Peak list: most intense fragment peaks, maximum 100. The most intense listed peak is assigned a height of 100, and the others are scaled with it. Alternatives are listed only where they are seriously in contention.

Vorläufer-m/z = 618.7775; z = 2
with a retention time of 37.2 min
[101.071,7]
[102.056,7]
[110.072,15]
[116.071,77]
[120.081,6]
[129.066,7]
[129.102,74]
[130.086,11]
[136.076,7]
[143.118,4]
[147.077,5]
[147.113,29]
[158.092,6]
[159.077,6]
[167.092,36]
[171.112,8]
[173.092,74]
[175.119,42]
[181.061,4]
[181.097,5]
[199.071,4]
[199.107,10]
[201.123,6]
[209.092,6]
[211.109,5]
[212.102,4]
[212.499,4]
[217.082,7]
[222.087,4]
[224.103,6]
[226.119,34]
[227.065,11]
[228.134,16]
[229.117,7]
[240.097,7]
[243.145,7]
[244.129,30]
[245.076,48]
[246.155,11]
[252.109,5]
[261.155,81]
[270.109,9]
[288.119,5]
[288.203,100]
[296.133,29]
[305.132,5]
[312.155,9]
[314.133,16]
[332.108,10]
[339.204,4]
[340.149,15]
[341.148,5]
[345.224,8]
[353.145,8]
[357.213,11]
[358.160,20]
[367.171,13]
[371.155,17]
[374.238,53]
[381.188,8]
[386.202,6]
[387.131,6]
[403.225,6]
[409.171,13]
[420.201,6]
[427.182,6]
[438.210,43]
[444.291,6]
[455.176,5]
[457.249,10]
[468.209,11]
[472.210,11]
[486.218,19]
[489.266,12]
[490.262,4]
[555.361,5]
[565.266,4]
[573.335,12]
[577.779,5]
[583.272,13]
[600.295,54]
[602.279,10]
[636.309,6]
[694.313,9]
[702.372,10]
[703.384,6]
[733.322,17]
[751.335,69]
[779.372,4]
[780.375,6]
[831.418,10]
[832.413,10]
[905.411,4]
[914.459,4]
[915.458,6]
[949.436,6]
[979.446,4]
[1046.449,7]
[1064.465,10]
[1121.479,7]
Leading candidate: H[Carbamidomethyl]TAAPTDPTDGP
How sure: 0.65
Other possibilities: [Carbamidomethyl]-HTAAPTDPTDGP (0.05); another sequence or form (0.30)
Precursor neutral mass: 1235.540 Da
Peak identities (top candidate): Imm-H (110.072), y1+ (116.071), a1+ (167.092), y2+ (173.092), TAA-H2O internal (226.119), TAA internal (244.129), y3-H2O+ (270.109), y3+ (288.119), b2+ (296.133), PTD internal (314.133), b3+ (367.171), y4-H2O+ (371.155), b4-H2O+ (420.201), b4+ (438.210), y5-H2O+ (468.209), y5+ (486.218), b6+ (636.309), b7-H2O+ (733.322), b7+ (751.335), b9+ (949.436), b10-H2O+ (1046.449), b10+ (1064.465), b11+ (1121.479)

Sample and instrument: Organism of origin: Mus musculus. Sample details: genotype: wild type; material: lung; extract: integral membrane fraction (carbonate-extracted); time: adult. The proteins were cleaved with trypsin.